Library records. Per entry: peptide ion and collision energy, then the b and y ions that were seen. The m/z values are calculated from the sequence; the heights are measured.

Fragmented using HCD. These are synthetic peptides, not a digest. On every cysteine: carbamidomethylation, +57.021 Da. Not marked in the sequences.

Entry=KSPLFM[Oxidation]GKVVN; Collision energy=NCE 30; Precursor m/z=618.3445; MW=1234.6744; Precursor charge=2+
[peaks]
133.061  245 "y1"
216.134  309 "b2"
232.129  255 "y2"
331.198  21 "y3"
405.713  32 "y7^2"
426.271  74 "b4"
453.249  85 "b8^2"
462.255  32 "y8^2"
502.784  394 "b9^2"
510.781  1000 "y9^2"
516.314  106 "y5"
552.318  372 "b10^2"
554.297  160 "y10^2"
573.340  53 "b5"
663.349  128 "y6"
720.375  64 "b6"
777.396  74 "b7"
810.418  234 "y7"
905.491  128 "b8"
923.502  43 "y8"
1004.560  128 "b9"
1020.555  319 "y9"
1103.628  32 "b10"
1107.587  138 "y10"

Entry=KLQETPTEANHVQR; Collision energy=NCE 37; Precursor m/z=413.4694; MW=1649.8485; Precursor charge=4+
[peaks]
175.119  765 "y1"
185.626  51 "b3^2"
242.186  316 "b2"
270.156  388 "y4^2"
303.178  888 "y2"
327.178  245 "y5^2"
351.181  122 "y9^3"
362.696  265 "y6^2"
370.245  337 "b3"
402.246  1000 "y3"
427.217  174 "y7^2"
477.741  265 "y8^2"
499.287  316 "b4"
526.268  102 "y9^2"
539.305  643 "y4"
600.335  174 "b5"
653.348  561 "y5"
724.385  888 "y6"
853.427  561 "y7"
954.475  357 "y8"

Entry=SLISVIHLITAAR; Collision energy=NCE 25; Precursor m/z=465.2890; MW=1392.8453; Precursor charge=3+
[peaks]
175.119  10 "y1"
201.123  290 "b2"
314.207  30 "b3"
317.193  10 "y3"
391.238  150 "y7^2"
418.241  60 "y4"
447.780  120 "y8^2"
497.314  90 "y9^2"
531.325  100 "y5"
540.830  630 "y10^2"
597.372  1000 "y11^2"
644.409  110 "y6"
653.914  20 "y12^2"
781.468  130 "y7"
894.552  40 "y8"

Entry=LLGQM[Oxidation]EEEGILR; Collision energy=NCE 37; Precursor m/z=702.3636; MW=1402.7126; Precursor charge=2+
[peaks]
175.119  574 "y1"
227.175  485 "b2"
284.197  103 "b3"
288.203  353 "y2"
401.287  74 "y3"
412.255  44 "b4"
458.309  809 "y4"
496.740  59 "y8^2"
560.769  15 "y9^2"
587.351  691 "y5"
716.394  779 "y6"
845.436  1000 "y7"
992.472  427 "y8"
1120.530  29 "y9"
1177.552  338 "y10"
1290.636  29 "y11"

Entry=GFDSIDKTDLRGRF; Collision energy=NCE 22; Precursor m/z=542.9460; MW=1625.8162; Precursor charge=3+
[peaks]
205.097  50 "b2"
320.124  30 "b3"
324.701  1000 "y5^2"
407.156  10 "b4"
496.785  60 "y8^2"
554.299  90 "y9^2"
610.841  40 "y10^2"
654.357  70 "y11^2"
711.870  160 "y12^2"
979.437  150 "b9"